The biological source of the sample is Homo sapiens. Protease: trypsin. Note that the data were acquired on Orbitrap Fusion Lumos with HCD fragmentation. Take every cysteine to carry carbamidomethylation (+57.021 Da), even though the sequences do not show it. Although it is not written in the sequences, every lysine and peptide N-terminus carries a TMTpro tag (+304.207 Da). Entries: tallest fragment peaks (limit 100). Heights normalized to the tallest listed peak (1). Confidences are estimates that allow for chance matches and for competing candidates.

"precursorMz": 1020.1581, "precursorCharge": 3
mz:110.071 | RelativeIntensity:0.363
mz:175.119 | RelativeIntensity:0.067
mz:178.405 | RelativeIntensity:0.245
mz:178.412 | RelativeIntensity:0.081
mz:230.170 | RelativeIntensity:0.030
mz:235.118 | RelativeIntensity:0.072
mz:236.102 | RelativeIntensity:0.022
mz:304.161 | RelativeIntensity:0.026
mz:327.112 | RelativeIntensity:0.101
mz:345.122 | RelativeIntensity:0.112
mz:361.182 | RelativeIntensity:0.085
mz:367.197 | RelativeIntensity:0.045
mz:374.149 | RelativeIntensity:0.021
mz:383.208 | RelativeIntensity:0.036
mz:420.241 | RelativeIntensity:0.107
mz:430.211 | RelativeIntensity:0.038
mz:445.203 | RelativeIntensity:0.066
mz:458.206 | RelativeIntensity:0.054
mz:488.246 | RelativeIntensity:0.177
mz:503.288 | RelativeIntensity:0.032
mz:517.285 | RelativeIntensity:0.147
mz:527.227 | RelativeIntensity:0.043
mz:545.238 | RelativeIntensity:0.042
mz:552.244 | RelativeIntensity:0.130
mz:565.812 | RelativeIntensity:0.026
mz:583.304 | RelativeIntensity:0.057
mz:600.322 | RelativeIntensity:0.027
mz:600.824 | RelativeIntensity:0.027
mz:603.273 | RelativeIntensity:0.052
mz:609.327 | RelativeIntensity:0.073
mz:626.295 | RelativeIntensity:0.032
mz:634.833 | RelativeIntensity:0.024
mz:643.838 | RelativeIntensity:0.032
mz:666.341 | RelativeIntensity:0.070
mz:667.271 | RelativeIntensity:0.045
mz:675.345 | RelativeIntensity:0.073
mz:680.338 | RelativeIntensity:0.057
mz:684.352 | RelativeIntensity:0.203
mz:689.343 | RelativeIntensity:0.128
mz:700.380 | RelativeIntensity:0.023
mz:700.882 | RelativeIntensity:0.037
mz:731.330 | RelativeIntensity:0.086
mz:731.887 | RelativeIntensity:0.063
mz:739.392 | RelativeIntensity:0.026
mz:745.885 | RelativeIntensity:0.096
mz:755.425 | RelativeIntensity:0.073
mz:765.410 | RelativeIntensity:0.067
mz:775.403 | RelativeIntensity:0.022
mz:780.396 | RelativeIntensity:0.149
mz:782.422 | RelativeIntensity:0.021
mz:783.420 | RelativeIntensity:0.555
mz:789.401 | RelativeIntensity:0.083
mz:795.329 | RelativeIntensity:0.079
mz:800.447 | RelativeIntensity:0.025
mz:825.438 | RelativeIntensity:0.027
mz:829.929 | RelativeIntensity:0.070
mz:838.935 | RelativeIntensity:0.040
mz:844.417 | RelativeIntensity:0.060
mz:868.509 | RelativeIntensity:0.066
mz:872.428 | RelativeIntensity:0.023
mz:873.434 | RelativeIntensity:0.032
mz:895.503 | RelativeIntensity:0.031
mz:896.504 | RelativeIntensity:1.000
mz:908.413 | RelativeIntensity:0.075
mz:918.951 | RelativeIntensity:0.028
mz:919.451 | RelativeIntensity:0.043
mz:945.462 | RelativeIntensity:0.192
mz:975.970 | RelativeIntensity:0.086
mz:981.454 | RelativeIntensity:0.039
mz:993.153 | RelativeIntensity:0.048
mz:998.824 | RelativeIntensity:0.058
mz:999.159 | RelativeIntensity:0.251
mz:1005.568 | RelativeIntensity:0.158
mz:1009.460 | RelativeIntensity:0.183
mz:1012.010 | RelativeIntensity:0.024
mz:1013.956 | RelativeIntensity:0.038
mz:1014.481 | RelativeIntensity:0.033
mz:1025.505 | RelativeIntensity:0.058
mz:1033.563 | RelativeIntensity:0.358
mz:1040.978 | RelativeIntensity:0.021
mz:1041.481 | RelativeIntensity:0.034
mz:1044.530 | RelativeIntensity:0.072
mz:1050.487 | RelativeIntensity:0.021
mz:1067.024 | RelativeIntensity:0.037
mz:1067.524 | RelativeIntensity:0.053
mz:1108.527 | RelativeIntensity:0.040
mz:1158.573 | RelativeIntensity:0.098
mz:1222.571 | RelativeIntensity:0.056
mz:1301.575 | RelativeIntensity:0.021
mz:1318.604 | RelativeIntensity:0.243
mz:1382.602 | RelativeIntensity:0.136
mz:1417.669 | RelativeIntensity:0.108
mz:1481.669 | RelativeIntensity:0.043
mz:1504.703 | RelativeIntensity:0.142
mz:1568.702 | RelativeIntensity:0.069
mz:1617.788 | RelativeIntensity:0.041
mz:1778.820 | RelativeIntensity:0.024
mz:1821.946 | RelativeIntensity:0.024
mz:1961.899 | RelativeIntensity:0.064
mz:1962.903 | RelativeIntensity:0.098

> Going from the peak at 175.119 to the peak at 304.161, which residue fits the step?
The separation is 129.042, consistent with glutamate (E) at residue mass 129.043.

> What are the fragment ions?
175.119 -> y1 +R, 304.161 -> y2 +E, 552.244 -> y4 +TM(+15.99), 667.271 -> y5 +D, 795.329 -> y6 +Q, 908.413 -> y7 +I, 1009.460 -> y8 +T, 1108.527 -> y9 +V, 1222.571 -> y10 +N, 1382.602 -> y11 +C, 1481.669 -> y12 +V, 1568.702 -> y13 +S, 420.241 -> b1 +D, 583.304 -> b2 +Y, 684.352 -> b3 +T, 783.420 -> b4 +V, 896.504 -> b5 +L, 1033.563 -> b6 +H, 517.285 -> b6^2+, 565.812 -> b7^2+ +P, 609.327 -> b8^2+ +S, 689.343 -> b9^2+ +C, 745.885 -> b10^2+ +L, 789.401 -> b11^2+ +S, 838.935 -> b12^2+ +V, 918.951 -> b13^2+ +C, 975.970 -> b14^2+ +N, 1025.505 -> b15^2+ +V, 488.246 -> y4-CH4SO, 731.330 -> y6-CH4SO, 844.417 -> y7-CH4SO, 945.462 -> y8-CH4SO, 1044.530 -> y9-CH4SO, 1158.573 -> y10-CH4SO, 603.273 -> y10-NH3^2+, 1318.604 -> y11-CH4SO, 1417.669 -> y12-CH4SO, 1504.703 -> y13-CH4SO, 1617.788 -> y14-CH4SO, 1961.899 -> y17-CH4SO, 666.341 -> b3-H2O, 765.410 -> b4-H2O, 600.322 -> b8-H2O^2+, 680.338 -> b9-H2O^2+, 780.396 -> b11-H2O^2+, 829.929 -> b12-H2O^2+, 1067.024 -> b16-H2O^2+, 1067.524 -> b16-NH3^2+, 755.425 -> a4, 868.509 -> a5, 1005.568 -> a6, 998.824 -> precursor-CH4SO^3+, 1014.481 -> precursor-NH3^3+, 235.118 -> internal HP, 327.112 -> internal PSC-H2O, 345.122 -> internal PSC, 374.149 -> internal VCN, 458.206 -> internal PSCL, 545.238 -> internal PSCLS, 110.071 -> immonium H, 600.824 -> b8-H2O^2+ isotope, 919.451 -> b13^2+ isotope, 1962.903 -> y17-CH4SO isotope

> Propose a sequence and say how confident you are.
DYTVLHPSCLSVCNVTIQDTM(+15.99)ER (confidence 0.99)

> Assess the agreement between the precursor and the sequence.
Since the calculated m/z is 1020.1583, the error works out to -0.2 ppm.